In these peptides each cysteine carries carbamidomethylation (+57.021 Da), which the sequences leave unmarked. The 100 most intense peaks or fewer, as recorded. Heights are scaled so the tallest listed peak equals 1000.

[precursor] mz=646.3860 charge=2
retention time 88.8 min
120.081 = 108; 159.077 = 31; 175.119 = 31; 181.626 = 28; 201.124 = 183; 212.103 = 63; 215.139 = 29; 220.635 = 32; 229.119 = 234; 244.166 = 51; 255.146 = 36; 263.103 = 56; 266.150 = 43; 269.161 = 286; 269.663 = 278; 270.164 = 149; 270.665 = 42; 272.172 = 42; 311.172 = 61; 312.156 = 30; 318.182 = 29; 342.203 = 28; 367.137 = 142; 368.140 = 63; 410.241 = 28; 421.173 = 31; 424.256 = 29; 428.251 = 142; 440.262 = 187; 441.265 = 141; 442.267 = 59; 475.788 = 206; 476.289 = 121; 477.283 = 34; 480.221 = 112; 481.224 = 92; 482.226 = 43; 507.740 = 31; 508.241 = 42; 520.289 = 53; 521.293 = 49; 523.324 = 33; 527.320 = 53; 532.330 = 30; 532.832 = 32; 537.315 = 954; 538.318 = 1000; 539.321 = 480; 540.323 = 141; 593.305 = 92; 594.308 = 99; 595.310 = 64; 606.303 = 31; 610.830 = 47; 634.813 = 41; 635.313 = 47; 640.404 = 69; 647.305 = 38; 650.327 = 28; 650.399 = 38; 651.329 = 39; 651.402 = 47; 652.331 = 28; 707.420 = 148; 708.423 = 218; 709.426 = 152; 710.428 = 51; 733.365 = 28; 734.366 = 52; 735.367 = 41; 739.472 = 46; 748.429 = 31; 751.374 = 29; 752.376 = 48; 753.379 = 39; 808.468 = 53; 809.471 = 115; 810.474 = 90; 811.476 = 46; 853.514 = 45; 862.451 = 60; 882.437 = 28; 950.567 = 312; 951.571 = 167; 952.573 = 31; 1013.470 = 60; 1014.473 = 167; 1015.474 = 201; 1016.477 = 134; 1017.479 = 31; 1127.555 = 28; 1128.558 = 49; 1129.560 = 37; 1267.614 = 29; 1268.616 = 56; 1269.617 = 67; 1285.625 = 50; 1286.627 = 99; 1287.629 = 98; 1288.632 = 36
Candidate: DLLPNVLVPSPK
Confidence in the match: confident
Alternatives: n/a
PTMs: none
Precursor mass error: +2.1 ppm
Backbone bonds with an ion: 8 of 11
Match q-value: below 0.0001
Measured neutral mass: 1290.757 Da
Peak labels: 244.166 -> y2, 428.251 -> y4, 527.320 -> y5, 640.404 -> y6, 739.472 -> y7, 853.514 -> y8, 950.567 -> y9, 475.788 -> y9++, 532.330 -> y10++, 229.119 -> b2, 342.203 -> b3, 410.241 -> y4-H2O, 523.324 -> y10-H2O++, 748.429 -> b7-NH3, 201.124 -> a2, 476.289 -> y9++ M+1, 532.832 -> y10++ M+1, 951.571 -> y9 M+1, 952.573 -> y9 M+2
Further peaks fit a co-eluting peptide: DNHLLGTFDLTGIPPAPR (3+, m/z 645.34): 175.119 -> y1, 272.172 -> y2, 367.137 -> b3, 440.262 -> y4, 480.221 -> b4, 537.315 -> y5, 593.305 -> b5, 650.327 -> b6, 650.399 -> y6, 707.420 -> y7, 751.374 -> b7, 808.468 -> y8, 1013.470 -> b9

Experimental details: The sample was taken from Cricetulus griseus. The sample: strain: CHO-K1GS (non-antibody producing); material: cell pellet; medium: CD FortiCHO with 4 mM L-glutamine; treatment: cycloheximide before harvest; dose: 100 µg/ml for 5 min; time: 96 h (exponential phase). Proteins were digested with trypsin. Setup: Orbitrap Eclipse, HCD.